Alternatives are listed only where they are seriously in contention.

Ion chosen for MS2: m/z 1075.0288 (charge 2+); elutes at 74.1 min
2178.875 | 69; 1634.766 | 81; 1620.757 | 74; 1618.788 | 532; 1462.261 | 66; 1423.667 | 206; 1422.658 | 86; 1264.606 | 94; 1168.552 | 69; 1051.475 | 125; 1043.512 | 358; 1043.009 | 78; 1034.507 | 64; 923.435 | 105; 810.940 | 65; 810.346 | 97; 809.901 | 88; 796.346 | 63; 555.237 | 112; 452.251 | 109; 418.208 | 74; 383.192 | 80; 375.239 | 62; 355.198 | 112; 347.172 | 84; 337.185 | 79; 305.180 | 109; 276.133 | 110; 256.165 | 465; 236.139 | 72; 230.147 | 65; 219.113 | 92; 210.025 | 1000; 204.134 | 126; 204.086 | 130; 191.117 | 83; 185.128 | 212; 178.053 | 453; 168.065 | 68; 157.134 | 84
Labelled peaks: 1618.788 [y18] | 256.165 [b3] | 185.128 [b2] | 1051.475 [y11] | 355.198 [int. PVGT] | 923.435 [y10] | 810.346 [y9] | 1264.606 [y14] | 809.901 [y18^2] | 1422.658 [y16] | 347.172 [int. AFQ] | 157.134 [a2]
Matches:
  AIAFQPVGTGGVQLC(+57.02)GGGSTGSK | 90%
PTMs: carbamidomethylation on C15
Chemical formula: C91H149N27O31S
Precursor error: -9.4 ppm
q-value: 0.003
Termini: one end was not made by the enzyme

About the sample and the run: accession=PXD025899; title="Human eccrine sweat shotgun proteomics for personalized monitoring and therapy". Sample origin: Homo sapiens. Conditions of this sample: run type: pooled QC. The sample was digested using trypsin. Spectra from Q Exactive Plus, fragmentation method HCD.